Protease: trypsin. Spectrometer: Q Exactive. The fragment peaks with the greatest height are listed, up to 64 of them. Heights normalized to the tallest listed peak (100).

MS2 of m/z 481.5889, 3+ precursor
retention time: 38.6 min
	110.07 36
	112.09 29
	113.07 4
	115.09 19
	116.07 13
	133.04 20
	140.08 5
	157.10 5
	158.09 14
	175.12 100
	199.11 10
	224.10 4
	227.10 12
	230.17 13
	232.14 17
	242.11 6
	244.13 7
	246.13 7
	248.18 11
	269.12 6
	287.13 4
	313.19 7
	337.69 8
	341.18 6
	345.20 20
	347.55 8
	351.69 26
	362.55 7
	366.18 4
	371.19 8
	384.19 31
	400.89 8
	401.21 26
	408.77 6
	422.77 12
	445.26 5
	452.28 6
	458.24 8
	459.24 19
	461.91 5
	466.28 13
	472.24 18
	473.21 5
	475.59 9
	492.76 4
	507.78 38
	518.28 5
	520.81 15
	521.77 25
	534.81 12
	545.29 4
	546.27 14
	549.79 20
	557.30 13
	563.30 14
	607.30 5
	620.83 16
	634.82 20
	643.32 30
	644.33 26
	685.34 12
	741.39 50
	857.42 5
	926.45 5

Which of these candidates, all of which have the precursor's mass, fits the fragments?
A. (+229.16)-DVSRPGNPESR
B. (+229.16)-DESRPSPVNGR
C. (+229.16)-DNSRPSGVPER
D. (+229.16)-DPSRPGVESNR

The answer is C, (+229.16)-DNSRPSGVPER.

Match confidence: confident
Fragment annotation: 175.12 y1; 401.21 y3; 557.30 y5; 644.33 y6; 741.39 y7; 371.19 y7²⁺; 492.76 y9²⁺; 549.79 y10²⁺; 345.20 b1; 459.24 b2; 546.27 b3; 351.69 b4²⁺; 472.24 b7²⁺; 521.77 b8²⁺; 634.82 b10²⁺; 158.09 y1-NH3; 287.13 y2-NH3; 384.19 y3-NH3; 685.34 b4-NH3; 926.45 b7-NH3; 518.28 a3; 475.59 precursor-H2O³⁺; 157.10 int(GV); 199.11 int(PE-CO); 224.10 int(PSG-H2O); 227.10 int(PE); 242.11 int(PSG); 244.13 int(SGV); 341.18 int(PSGV); 112.09 imm(R-NH3); 230.17 cleaved tag